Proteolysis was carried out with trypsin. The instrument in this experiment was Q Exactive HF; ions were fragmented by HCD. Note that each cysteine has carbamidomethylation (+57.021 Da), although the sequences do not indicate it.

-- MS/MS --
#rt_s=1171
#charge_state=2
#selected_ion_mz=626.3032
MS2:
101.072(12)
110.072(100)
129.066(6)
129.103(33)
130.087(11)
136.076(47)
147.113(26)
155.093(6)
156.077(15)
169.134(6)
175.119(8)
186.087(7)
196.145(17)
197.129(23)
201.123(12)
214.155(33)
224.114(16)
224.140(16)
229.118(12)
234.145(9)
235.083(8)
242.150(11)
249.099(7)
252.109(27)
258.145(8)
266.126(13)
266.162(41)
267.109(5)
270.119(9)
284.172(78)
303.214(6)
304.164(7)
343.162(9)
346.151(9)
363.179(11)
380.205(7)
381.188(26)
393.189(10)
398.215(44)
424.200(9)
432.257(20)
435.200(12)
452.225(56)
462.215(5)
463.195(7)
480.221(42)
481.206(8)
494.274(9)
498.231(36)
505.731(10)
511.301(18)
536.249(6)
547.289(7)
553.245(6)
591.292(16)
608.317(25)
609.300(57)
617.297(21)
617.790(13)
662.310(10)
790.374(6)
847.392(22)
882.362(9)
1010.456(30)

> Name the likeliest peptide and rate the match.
{"QLYGQDDERK": "very strong"}

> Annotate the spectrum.
101.072 a1, 129.103 y1-H2O, 130.087 y1-NH3, 136.076 imm(Y), 147.113 y1, 214.155 a2, 224.140 b2-H2O, 242.150 b2, 303.214 y2, 424.200 y7^2, 432.257 y3, 505.731 y8^2, 547.289 y4, 553.245 b9^2, 617.297 precursor-H2O^2, 617.790 precursor-NH3^2, 662.310 y5, 790.374 y6, 847.392 y7, 1010.456 y8

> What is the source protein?
Prion-like (glutamine/asparagine-rich) domain bearing protein pqn-59 (pqn-59, O61708, Caenorhabditis elegans), residues 663 to 672.